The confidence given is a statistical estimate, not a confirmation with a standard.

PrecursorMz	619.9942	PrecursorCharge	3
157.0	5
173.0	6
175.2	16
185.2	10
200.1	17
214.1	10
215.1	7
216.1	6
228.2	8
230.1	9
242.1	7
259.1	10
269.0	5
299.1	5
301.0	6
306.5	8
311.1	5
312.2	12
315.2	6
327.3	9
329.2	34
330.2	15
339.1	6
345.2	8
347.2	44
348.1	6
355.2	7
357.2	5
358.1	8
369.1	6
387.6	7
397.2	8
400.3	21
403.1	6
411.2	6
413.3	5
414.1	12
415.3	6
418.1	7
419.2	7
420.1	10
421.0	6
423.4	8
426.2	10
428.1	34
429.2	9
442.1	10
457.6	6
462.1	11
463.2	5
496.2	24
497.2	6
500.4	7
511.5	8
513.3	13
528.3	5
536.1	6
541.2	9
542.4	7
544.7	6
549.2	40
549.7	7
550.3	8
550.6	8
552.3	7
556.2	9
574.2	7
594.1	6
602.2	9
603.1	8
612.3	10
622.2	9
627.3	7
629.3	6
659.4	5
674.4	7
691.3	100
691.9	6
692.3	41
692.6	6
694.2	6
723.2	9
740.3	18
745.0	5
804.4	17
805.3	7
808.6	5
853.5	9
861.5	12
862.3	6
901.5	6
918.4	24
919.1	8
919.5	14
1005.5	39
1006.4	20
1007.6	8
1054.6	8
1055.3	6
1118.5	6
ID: VDNVLAQLSGGIAASDATR, 0.99
PTMs: none | Formula: C77H132N24O29 | Theoretical neutral mass: 1856.9592 Da | Precursor mass error: +0.8 ppm | Backbone bonds with an ion: 13 of 18 | Source protein: Alkaline phosphatase (CHLRE_04g216700v5, A0A2K3DTA4) | Protein positions: 1278-1296 | Taxon: Chlamydomonas reinhardtii | Observed mass: 1856.961 Da
Fragment matches: 175.2 (y1) | 347.2 (y3) | 549.2 (y5) | 691.3 (y7) | 804.4 (y8) | 861.5 (y9) | 918.4 (y10) | 1005.5 (y11) | 1118.5 (y12) | 659.4 (y14++) | 329.2 (b3) | 428.1 (b4) | 541.2 (b5) | 612.3 (b6) | 740.3 (b7) | 853.5 (b8) | 1054.6 (b11) | 259.1 (y2-NH3) | 602.2 (y6-H2O) | 312.2 (b3-NH3) | 411.2 (b4-NH3) | 513.3 (a5) | 429.2 (b4 isotope) | 805.3 (y8 isotope) | 1006.4 (y11 isotope)

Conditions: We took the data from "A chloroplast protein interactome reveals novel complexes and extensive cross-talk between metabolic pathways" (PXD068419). The origin of the sample is Chlamydomonas reinhardtii. Sample conditions: material: cells; genotype: expressing Venus-3xFLAG-tagged chloroplast protein; treatment: anti-FLAG affinity purification; medium: TP medium, air bubbling, 150 umol photons m-2 s-1 light; extract: FLAG pull-down eluate, in-gel tryptic digest. The enzyme used for digestion was trypsin. Source instrument: Orbitrap Fusion Lumos. MS2 resolution: low (0.5 m/z tolerance).